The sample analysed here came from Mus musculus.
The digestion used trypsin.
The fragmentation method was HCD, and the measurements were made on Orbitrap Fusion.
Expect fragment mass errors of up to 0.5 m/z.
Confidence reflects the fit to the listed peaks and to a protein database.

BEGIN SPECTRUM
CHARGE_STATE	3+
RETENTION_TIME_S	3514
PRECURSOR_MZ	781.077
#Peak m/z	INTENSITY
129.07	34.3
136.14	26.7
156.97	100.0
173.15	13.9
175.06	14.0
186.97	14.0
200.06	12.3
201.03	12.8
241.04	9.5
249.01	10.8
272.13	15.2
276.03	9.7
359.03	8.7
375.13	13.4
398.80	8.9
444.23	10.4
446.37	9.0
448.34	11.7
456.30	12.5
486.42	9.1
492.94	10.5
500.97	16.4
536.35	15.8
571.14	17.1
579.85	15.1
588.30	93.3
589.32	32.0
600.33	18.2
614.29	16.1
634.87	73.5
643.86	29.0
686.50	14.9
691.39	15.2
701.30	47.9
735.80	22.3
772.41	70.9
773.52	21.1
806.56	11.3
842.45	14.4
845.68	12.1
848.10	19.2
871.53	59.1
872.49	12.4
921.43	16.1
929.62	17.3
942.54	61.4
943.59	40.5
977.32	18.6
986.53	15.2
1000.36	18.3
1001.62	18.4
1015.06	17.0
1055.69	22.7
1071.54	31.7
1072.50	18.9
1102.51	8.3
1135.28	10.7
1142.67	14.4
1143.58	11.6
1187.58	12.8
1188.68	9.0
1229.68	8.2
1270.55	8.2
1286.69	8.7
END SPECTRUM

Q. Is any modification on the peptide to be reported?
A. No modifications to list.

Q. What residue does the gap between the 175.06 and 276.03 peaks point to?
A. Observed difference: 100.97. Matching residue: threonine (T). Residue mass: 101.05.

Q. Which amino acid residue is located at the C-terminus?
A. Arginine, symbol R.

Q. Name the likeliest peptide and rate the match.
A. IQRMPSESAAQSLAVALPSQTR
Confidence: 99%
Other candidates: none found

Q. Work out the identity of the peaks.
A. 175.06 is y1; 276.03 is y2; 500.97 is b9++; 536.35 is b10++; 588.30 is y5; 589.32 is y5 13C; 600.33 is b11++; 634.87 is b12-H2O++; 643.86 is b12++; 691.39 is b13-H2O++; 701.30 is y6; 735.80 is b14++; 772.41 is y7; 773.52 is y7 13C; 842.45 is b7; 871.53 is y8; 872.49 is y8 13C; 942.54 is y9; 943.59 is y9 13C; 1000.36 is b9; 1055.69 is y10; 1071.54 is b10; 1072.50 is b10 13C; 1142.67 is y11; 1143.58 is y11 13C; 1286.69 is b12

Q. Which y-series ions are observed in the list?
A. y1, y2, y5, y6, y7, y8, y9, y10 and y11.

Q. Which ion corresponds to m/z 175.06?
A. At m/z 175.06 the ion is y1, which denotes the last residue (R), charge 1+.